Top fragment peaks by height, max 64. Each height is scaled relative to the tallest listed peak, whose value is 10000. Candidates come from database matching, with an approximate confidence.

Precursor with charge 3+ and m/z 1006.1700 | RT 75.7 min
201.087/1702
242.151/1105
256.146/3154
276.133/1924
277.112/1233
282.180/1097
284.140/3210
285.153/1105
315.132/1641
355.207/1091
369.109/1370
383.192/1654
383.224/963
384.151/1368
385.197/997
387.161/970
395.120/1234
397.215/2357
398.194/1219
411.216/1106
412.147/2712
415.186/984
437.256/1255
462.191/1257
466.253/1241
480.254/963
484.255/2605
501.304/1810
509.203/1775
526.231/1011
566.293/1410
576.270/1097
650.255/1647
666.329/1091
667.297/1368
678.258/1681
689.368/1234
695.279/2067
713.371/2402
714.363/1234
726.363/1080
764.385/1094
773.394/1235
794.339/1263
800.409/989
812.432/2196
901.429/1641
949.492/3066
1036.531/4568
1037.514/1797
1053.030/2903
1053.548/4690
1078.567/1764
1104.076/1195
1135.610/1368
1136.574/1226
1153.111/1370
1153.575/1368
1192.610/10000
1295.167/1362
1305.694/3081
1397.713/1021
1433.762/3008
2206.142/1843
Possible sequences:
#1 AENNPWVTPIADQFQLGVSHVFEYVR, 0.99
Modified residues: none; Chemical formula: C139H202N36O40; Theoretical neutral mass: 3015.4879 Da; Error: +0.1 ppm; Intensity explained: 53%; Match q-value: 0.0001; Precursor neutral mass: 3015.488 Da; Stretches of unproven order: A1-E2, N4-P5, P9-F14, Y24-R26
Fragment matches: 1192.610 = y10 | 1036.531 = y8 | 284.140 = int(PW) | 256.146 = int(PW-CO) | 1305.694 = y11 | 949.492 = y7 | 1433.762 = y12 | 1053.030 = y18^2 | 412.147 = b4-NH3 | 484.255 = int(PWVT) | 713.371 = y5 | 812.432 = y6 | 695.279 = b6-NH3 | 2206.142 = y19 | 509.203 = b5-NH3 | 201.087 = b2 | 315.132 = b3 | 566.293 = y4 | 1153.111 = y20^2 | 1135.610 = y9 | 794.339 = b7-NH3 | 437.256 = y3 | 466.253 = y7-H2O^2 | 242.151 = int(QL) | 526.231 = b5

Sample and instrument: The biological source of the sample is Oncorhynchus mykiss. Protease used: trypsin. Spectra from TripleTOF 5600.